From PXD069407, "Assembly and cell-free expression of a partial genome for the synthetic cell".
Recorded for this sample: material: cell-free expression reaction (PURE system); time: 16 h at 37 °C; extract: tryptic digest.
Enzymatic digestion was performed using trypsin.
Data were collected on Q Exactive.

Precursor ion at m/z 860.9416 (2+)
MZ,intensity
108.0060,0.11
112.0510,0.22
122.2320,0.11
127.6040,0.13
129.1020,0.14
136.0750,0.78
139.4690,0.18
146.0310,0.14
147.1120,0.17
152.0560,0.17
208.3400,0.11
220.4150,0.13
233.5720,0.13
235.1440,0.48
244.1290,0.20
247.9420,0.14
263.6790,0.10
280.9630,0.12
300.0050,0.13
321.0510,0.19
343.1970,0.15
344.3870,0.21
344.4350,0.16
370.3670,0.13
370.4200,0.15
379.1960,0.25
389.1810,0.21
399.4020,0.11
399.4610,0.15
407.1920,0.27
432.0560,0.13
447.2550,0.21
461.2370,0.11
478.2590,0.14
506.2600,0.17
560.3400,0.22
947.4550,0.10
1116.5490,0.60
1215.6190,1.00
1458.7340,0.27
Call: VYSGVVN[-17.0265]SGDTVLNSVK - 0.35; another sequence or form - 0.65
Fragment assignments: [(129.1020, "y1-18"), (136.0750, "Y immonium"), (147.1120, "y1"), (235.1440, "a2"), (244.1290, "internal-SGV"), (343.1970, "internal-SGVV"), (379.1960, "a4"), (389.1810, "b4-18"), (407.1920, "b4"), (447.2550, "y4"), (506.2600, "b5"), (560.3400, "y5"), (1116.5490, "y11"), (1215.6190, "y12"), (1458.7340, "y15")]